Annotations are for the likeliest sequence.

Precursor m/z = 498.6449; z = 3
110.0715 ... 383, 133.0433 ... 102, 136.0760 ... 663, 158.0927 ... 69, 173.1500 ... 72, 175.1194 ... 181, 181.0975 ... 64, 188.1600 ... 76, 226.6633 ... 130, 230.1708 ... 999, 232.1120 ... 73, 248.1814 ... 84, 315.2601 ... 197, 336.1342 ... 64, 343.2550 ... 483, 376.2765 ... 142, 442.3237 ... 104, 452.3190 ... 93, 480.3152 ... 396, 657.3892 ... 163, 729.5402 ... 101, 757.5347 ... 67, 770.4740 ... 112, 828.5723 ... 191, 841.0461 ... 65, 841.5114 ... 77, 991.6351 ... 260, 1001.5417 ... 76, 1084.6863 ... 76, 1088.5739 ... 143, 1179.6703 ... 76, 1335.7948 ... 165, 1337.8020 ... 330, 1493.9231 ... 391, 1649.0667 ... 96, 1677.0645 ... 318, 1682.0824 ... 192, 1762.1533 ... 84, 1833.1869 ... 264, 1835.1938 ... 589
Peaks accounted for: 230.1708 [whole tag] | 136.0760 [imm(Y)] | 1493.9231 [precursor] | 991.6351 [b5] | 828.5723 [b4] | 175.1194 [y1] | 729.5402 [a3] | 158.0927 [y1-17] | 757.5347 [b3]
Rank 1: (+229.16)-K(+229.16)GLAYIQSR
Conf.: confident
Modifications: a TMT 6/10/11-plex tag on the N-terminus and a TMT 6/10/11-plex tag on K1 | Chemical formula: C62[13C]8H118N16[15N]2O17 | Monoisotopic mass: 1492.9131 Da | Error: -0.2 ppm | Bond coverage: 4 of 8 | Protein's organism: Homo sapiens | Order taken from the database: K1-L3, I6-S8

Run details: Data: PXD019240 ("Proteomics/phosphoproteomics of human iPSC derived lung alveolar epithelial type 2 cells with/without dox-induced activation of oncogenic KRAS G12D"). Organism: Homo sapiens. Protease: trypsin. Instrument of acquisition: Q Exactive HF-X. Fragment m/z values are singly charged equivalents where a charge could be assigned, and as recorded otherwise.